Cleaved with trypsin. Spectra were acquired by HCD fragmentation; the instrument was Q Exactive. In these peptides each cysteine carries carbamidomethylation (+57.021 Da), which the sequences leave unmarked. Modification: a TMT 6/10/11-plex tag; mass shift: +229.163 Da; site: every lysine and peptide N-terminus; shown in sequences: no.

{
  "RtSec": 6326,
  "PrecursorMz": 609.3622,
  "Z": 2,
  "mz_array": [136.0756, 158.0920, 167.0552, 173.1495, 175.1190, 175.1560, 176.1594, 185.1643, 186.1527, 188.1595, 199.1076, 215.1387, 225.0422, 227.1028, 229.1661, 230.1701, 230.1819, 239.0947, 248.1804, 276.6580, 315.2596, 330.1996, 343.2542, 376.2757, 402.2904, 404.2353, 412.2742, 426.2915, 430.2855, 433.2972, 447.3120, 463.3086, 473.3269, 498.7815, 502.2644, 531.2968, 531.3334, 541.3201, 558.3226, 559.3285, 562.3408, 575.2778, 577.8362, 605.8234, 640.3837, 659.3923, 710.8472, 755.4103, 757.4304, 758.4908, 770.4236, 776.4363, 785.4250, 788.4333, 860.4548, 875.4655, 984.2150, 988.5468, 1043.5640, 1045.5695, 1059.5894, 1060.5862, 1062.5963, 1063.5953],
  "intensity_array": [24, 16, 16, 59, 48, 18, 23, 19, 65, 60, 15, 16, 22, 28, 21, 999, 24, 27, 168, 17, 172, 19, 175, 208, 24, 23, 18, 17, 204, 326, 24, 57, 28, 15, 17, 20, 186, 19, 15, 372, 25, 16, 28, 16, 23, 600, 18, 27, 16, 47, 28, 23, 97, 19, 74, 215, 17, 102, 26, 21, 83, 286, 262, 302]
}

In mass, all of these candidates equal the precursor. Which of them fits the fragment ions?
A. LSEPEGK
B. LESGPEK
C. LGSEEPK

A fits best. The matched b and y ions number 11 for A, 6 for B and 4 for C.

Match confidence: 99%
Fragment matches:
m/z 199.1076: int. EP-CO
m/z 227.1028: int. EP
m/z 230.1701: intact tag
m/z 315.2596: a1
m/z 330.1996: y4^2
m/z 343.2542: b1
m/z 376.2757: y1
m/z 402.2904: a2
m/z 412.2742: b2-H2O
m/z 430.2855: b2
m/z 433.2972: y2
m/z 531.3334: a3
m/z 541.3201: b3-H2O
m/z 559.3285: b3
m/z 562.3408: y3
m/z 659.3923: y4
m/z 757.4304: a5
m/z 770.4236: y5-H2O
m/z 785.4250: b5
m/z 788.4333: y5
m/z 875.4655: y6